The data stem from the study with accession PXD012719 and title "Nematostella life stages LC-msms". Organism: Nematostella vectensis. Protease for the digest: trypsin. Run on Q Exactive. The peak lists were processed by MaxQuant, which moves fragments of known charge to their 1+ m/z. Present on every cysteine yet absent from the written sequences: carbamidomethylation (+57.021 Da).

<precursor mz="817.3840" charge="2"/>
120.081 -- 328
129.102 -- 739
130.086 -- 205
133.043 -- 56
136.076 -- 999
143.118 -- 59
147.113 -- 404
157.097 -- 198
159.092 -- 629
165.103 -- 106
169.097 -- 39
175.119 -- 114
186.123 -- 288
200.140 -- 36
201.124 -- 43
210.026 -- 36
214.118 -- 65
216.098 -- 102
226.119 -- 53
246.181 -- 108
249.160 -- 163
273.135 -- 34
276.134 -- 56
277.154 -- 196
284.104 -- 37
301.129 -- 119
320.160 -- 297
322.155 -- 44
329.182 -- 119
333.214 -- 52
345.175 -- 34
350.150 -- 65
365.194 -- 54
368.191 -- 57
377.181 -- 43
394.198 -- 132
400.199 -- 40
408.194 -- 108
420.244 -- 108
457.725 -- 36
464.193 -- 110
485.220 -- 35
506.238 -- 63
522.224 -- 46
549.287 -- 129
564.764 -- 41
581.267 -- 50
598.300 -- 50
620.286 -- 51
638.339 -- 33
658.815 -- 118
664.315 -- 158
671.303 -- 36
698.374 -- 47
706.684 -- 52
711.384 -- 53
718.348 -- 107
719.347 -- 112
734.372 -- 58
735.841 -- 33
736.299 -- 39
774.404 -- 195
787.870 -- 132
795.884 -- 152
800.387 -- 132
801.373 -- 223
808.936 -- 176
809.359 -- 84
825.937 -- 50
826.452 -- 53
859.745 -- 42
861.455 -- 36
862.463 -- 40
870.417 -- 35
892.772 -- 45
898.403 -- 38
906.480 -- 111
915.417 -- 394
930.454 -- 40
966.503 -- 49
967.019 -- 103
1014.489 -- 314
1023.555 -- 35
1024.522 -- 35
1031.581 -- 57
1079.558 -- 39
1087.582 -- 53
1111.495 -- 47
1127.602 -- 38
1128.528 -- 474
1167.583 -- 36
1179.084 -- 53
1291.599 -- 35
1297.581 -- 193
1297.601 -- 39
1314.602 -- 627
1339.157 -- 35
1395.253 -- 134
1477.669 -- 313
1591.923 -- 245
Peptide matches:
1) [Carbamyl]-LYWNVNHDESSVK (prob. 0.90)
Mods: carbamylation on the N-terminus; Molecular formula: C72H104N20O24; Calculated monoisotopic mass: 1632.7532 Da; Cleavages seen: 12 of 12; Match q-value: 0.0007; Protein match: DOMON domain-containing protein (NEMVEDRAFT_v1g93717, A7RU62); Protein positions: 9-21
Peaks accounted for: 129.102 = a1 | 130.086 = y1-NH3 | 136.076 = Y immonium | 147.113 = y1 | 157.097 = b1 | 159.092 = W immonium | 186.123 = int. NV-CO | 214.118 = int. NV | 246.181 = y2 | 273.135 = int. WN-CO | 301.129 = int. WN | 320.160 = b2 | 322.155 = int. YW-CO | 333.214 = y3 | 350.150 = int. YW | 400.199 = int. WNV | 420.244 = y4 | 464.193 = int. YWN | 506.238 = b3 | 549.287 = y5 | 564.764 = y10++ | 620.286 = b4 | 664.315 = y6 | 719.347 = b5 | 801.373 = y7 | 915.417 = y8 | 1014.489 = y9 | 1111.495 = y10-NH3 | 1128.528 = y10 | 1297.581 = y11-NH3 | 1314.602 = y11 | 1477.669 = y12